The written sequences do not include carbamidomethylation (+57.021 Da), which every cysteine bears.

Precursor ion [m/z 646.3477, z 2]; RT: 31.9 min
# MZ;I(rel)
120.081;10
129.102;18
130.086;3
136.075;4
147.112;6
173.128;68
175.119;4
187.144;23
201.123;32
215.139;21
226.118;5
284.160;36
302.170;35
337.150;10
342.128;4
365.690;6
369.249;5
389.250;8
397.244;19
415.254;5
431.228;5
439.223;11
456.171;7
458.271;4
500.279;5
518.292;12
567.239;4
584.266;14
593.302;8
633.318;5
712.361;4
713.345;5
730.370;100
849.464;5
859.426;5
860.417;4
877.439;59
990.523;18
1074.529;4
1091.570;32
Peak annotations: 120.081 is imm F | 129.102 is y1-18 | 130.086 is y1-17 | 147.112 is y1 | 173.128 is a2 | 187.144 is IT-28 internal | 201.123 is b2 | 215.139 is IT internal | 284.160 is b3-18 | 302.170 is b3 | 342.128 is PDE internal | 365.690 is y6(2+) | 389.250 is y3 | 397.244 is b4-18 | 415.254 is b4 | 439.223 is y7(2+) | 456.171 is PDEN internal | 500.279 is y4-18 | 518.292 is y4 | 584.266 is PDENK internal | 633.318 is y5 | 712.361 is y6-18 | 713.345 is y6-17 | 730.370 is y6 | 859.426 is y7-18 | 860.417 is y7-17 | 877.439 is y7 | 990.523 is y8 | 1091.570 is y9
Sequences that fit:
1) SITLFPDENKK (firm, 99%)
Monoisotopic mass: 1290.6820 Da
Precursor error: -0.9 ppm
Matched intensity: 91%
Bonds covered: 8 of 10
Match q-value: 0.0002
From protein: Ryanodine receptor 2 (RYR2, Q92736)
Position in protein: 1735-1745
Protein's organism: Homo sapiens
Observed mass: 1290.681 Da
Residues the ladder does not order: S1-I2, N9-K10

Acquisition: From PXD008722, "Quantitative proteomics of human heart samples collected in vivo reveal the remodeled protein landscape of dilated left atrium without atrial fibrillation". Origin (species): Homo sapiens. Recorded for this sample: material: right atrium biopsy; clinical group: mitral valve regurgitation; fraction: 2. Protein cleavage by trypsin. Mass spectrometer: Q Exactive. Fragmentation method: HCD.